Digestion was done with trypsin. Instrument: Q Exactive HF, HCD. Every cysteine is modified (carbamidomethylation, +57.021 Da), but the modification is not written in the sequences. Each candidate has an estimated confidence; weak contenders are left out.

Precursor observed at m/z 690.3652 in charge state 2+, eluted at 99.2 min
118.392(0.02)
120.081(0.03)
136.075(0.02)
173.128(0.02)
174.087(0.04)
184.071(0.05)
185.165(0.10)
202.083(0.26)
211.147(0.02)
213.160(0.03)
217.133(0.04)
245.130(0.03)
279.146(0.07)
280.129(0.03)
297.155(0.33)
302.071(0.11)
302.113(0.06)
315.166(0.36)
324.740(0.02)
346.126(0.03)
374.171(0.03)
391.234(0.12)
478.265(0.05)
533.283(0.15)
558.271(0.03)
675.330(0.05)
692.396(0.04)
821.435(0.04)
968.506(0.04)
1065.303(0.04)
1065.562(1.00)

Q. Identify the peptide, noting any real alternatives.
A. NSIPFETLSPFK
Assignment confidence: 0.99

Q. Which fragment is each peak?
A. imm F 120.081; a2 174.087; b2-H2O 184.071; b2 202.083; int(PF-CO) 217.133; int(PF) 245.130; b3-H2O 297.155; b3 315.166; int(PFE) 374.171; y3 391.234; y4 478.265; y9(2+) 533.283; int(PFETLS) 675.330; y6 692.396; y7 821.435; y8 968.506; y9 1065.562

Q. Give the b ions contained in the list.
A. b2 and b3.

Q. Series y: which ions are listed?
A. y3, y4, y6, y7, y8 and y9.

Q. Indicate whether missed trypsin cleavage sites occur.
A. None.

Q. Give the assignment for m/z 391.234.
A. The identity of the m/z 391.234 peak is y3: the last 3 residues (PFK), charge 1+.